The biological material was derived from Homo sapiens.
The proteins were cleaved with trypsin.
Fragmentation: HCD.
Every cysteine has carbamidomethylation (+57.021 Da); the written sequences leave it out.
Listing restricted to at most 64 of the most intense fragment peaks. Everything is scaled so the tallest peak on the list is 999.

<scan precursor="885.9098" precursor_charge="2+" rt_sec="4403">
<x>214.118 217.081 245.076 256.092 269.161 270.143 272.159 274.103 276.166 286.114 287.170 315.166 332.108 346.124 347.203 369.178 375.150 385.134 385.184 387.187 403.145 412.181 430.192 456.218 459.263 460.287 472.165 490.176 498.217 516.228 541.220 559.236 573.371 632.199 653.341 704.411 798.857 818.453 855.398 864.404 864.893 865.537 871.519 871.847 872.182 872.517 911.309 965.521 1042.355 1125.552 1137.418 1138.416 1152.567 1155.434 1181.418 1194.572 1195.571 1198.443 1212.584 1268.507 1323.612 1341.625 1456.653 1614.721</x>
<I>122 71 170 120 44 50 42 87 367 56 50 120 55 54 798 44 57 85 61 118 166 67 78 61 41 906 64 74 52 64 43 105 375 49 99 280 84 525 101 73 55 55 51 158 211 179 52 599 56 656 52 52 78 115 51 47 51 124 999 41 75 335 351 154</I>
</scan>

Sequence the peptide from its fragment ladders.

For precursor m/z 885.9098 and charge 2+: neutral mass 1769.805 Da.

y ladder as read from the C-terminus, with water plus a proton (19.018) as the base:
y2 276.166: +257.148 = possibly E + K, or R + T (order not shown)
y3 347.203: +71.037 = A
y4 460.287: +113.084 = L/I
y5 573.371: +113.084 = L/I
y6 704.411: +131.040 = M
y7 818.453: +114.042 = N
y8 965.521: +147.068 = F
y9 1125.552: +160.031 = C(+57.02)
y10 1212.584: +87.032 = S
y11 1341.625: +129.041 = E
y12 1456.653: +115.028 = D
y14 1614.721: +158.068 = possibly A + S, or G + T (order not shown)
Taking the last y ion from MH+ leaves 156.09 = possibly R, or G + V (order not shown)

b series read N-terminus first; origin at a proton (1.007):
b2 214.118: +213.111 = possibly G + R, or N + V (order not shown)
b3 315.166: +101.048 = T
b4 430.192: +115.026 = D
b5 559.236: +129.044 = E
b(n) 1198.443: +639.207 = unidentified residues

Given the precursor mass, the b ion at 214.118 and the y ion at 1614.721 break bonds that are 57.02 apart: G

That gives <gap 156.09>GTDESCFNMLLA<gap 257.148>; these steps do not settle the rest. Each L may be isoleucine.

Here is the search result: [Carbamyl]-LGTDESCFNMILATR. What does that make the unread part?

- [Carbamyl]-L: calculated 156.090, observed 156.09
- TR: calculated 257.149, observed 257.148
Calculated mass 1769.808 Da; observed 1769.805 Da.

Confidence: 99%
Fragment ions: 214.118 (b2); 217.081 (internal TD); 245.076 (internal DE); 256.092 (internal GTD-H2O); 274.103 (internal GTD); 276.166 (y2); 287.170 (a3); 315.166 (b3); 332.108 (internal DES); 346.124 (internal TDE); 347.203 (y3); 403.145 (internal GTDE); 412.181 (b4-H2O); 430.192 (b4); 460.287 (y4); 541.220 (b5-H2O); 559.236 (b5); 573.371 (y5); 704.411 (y6); 798.857 (y14-H2O(2+)); 818.453 (y7); 965.521 (y8); 1125.552 (y9); 1181.418 (b10-NH3); 1194.572 (y10-H2O); 1195.571 (y10-H2O 13C); 1198.443 (b10); 1212.584 (y10); 1323.612 (y11-H2O); 1341.625 (y11); 1456.653 (y12); 1614.721 (y14)